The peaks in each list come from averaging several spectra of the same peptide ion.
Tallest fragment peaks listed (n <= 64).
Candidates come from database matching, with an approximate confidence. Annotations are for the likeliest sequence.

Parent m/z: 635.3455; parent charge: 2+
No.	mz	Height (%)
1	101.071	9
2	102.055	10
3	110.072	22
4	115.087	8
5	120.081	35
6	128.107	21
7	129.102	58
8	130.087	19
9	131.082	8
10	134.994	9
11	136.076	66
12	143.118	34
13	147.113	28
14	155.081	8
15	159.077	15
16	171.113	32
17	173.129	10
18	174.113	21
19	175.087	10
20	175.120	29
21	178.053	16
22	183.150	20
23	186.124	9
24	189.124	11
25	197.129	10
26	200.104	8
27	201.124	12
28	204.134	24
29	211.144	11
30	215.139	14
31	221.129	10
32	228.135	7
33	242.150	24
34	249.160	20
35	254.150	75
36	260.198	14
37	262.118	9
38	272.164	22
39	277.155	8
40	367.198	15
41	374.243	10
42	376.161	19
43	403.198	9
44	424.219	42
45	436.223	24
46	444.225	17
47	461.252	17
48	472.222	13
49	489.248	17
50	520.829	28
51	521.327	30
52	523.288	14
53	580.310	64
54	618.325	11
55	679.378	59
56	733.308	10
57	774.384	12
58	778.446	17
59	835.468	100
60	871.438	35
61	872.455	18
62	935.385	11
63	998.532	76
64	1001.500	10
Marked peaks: 147.113 is y1, 204.134 is y2, 367.198 is y3, 424.219 is y4, 523.288 is y5, 580.310 is y6, 679.378 is y7, 778.446 is y8, 835.468 is y9, 998.532 is y10, 159.077 is b2, 272.164 is b3, 129.102 is y1-H2O, 130.087 is y1-NH3, 186.124 is y2-H2O, 254.150 is b3-H2O, 131.082 is a2, 173.129 is int SI-CO, 201.124 is int SI, 249.160 is int IY-CO, 277.155 is int IY, 136.076 is Y immonium
Match: ASIYGVVGVGYGK
Probability: 0.99
Not ruled out: -
Modified residues: none
Calculated mass: 1268.6765 Da
Intensity explained: 52%
Backbone bonds with an ion: 11 of 12
Protein match: Outer membrane protein X (ompX, P0A917)
Location: 100-112
Residues whose order the peaks leave open: A1-S2

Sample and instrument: The sample analysed here came from Escherichia coli. Acquired with HCD fragmentation.